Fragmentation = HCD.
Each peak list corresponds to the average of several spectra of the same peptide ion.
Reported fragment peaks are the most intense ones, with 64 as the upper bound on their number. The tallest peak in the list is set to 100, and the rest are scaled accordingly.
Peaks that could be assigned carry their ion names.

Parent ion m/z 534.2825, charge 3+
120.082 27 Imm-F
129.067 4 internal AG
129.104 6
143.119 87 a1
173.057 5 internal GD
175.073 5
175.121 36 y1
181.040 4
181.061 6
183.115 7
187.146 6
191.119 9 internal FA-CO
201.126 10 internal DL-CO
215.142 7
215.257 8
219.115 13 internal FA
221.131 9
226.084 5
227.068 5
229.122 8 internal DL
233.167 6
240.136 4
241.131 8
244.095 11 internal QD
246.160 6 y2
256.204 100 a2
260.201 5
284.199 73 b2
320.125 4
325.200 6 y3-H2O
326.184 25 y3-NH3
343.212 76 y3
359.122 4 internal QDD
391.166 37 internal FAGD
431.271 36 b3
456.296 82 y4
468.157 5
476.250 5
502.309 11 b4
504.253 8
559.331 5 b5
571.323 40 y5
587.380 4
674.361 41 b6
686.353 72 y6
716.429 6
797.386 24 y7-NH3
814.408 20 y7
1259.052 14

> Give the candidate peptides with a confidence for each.
1. [Carbamidomethyl]-ILFAGDLQDDLPAR 99%

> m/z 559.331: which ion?
The peak at m/z 559.331 comes from b5, that is, the first 5 residues (ILFAG), charge 1+.

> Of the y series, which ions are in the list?
y1, y2, y3, y4, y5, y6 and y7.

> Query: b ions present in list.
b2, b3, b4, b5 and b6.

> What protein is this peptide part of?
Ribosomal RNA small subunit methyltransferase C (rsmC, P39406), residues 23 to 36.